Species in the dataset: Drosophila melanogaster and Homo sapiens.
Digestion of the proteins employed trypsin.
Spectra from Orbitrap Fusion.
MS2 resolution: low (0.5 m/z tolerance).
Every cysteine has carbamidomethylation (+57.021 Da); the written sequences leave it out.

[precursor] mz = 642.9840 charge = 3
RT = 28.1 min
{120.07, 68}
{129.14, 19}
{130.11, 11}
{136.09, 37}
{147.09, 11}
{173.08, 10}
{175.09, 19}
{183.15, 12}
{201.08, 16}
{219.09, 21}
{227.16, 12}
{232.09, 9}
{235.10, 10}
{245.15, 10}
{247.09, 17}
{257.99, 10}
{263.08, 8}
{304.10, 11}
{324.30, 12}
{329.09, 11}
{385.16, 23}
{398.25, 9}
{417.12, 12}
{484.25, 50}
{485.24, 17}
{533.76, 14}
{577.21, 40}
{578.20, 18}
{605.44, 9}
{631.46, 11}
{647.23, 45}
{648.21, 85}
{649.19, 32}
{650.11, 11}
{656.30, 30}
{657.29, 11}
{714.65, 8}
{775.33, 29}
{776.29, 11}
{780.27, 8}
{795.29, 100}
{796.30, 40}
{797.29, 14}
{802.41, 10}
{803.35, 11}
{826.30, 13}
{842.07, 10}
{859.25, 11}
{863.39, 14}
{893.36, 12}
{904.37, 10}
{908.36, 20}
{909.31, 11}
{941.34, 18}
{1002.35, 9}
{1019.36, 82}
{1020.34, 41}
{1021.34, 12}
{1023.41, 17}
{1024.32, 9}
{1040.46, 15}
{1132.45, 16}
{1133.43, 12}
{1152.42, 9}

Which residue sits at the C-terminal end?
Arginine, i.e. R.

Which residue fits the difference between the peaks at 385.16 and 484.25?
A residue mass of 99.07, that of valine (V), matches the observed gap of 99.09.

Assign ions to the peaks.
y1 = 175.09, y2 = 304.10, y3 = 417.12, y4 = 577.21, y5 = 648.21, y6 = 795.29, y6++ = 398.25, y7 = 908.36, y8 = 1023.41, y9 = 1152.42, b3 = 385.16, b4 = 484.25, b5 = 647.23, b5++ = 324.30, b6 = 775.33, b7 = 904.37, b8 = 1019.36, b9 = 1132.45, b13-H2O++ = 803.35, F immonium = 120.07, Y immonium = 136.09, b4 isotope = 485.24, y4 isotope = 578.20, y5 isotope = 649.19, b6 isotope = 776.29, y6 isotope = 796.30, y7 isotope = 909.31, b8 isotope = 1020.34, y8 isotope = 1024.32, b9 isotope = 1133.43

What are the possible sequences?
RLDVYQEDIFACLER (secure)

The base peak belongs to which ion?
Peak m/z 795.29 -> y6: the last 6 residues (FACLER), charge 1+.